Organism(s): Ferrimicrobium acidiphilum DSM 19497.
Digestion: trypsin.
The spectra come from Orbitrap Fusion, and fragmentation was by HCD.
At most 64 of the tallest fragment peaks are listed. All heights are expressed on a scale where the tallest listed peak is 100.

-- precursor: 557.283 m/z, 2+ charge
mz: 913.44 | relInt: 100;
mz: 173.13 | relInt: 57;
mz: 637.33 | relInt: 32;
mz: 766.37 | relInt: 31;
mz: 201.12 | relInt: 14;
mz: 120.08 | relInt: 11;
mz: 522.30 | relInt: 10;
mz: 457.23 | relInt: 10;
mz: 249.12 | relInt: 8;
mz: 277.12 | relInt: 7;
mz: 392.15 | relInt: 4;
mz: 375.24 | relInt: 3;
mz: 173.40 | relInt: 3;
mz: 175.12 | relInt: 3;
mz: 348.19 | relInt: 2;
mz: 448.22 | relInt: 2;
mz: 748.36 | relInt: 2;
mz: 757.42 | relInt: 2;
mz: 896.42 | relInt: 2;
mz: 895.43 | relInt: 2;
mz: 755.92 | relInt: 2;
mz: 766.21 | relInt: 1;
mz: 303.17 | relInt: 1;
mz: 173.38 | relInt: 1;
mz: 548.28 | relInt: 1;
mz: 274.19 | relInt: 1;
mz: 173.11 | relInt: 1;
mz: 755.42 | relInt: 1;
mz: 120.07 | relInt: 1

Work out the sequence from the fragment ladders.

For the precursor at m/z 557.283 in charge state 2+, the neutral mass is 1112.551 Da.

y series, read from the C-terminus, beginning at water plus a proton (19.018):
y1 175.12: +156.10 = R
y2 274.19: +99.07 = V
y3 375.24: +101.05 = T
y4 522.30: +147.06 = F
y5 637.33: +115.03 = D
y6 766.37: +129.04 = E
y7 913.44: +147.07 = F
From: last y ion; to: whole peptide (MH+); difference: 200.12 = a gap consistent with L/I + S, or T + V

b series, N-terminal end first, starting from the mass of a proton (1.007):
b2 201.12: +200.11 = a gap consistent with L/I + S, or T + V
b3 348.19: +147.07 = F

Combined: <200.11>FEDFTVR. These steps give only the mass of each gap.

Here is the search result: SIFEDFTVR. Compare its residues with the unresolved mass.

200.11: SI, 200.116 by calculation
Whole peptide: calculated 1112.550 Da, measured 1112.551.

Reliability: 0.99
Ion assignments:
m/z 913.44: y7
m/z 173.13: a2
m/z 637.33: y5
m/z 766.37: y6
m/z 201.12: b2
m/z 120.08: immonium F
m/z 522.30: y4
m/z 457.23: y7^2
m/z 249.12: internal FT
m/z 277.12: internal FE
m/z 392.15: internal FED
m/z 375.24: y3
m/z 175.12: y1
m/z 348.19: b3
m/z 448.22: y7-18^2
m/z 748.36: y6-18
m/z 896.42: y7-17
m/z 895.43: y7-18
m/z 548.28: p-18^2
m/z 274.19: y2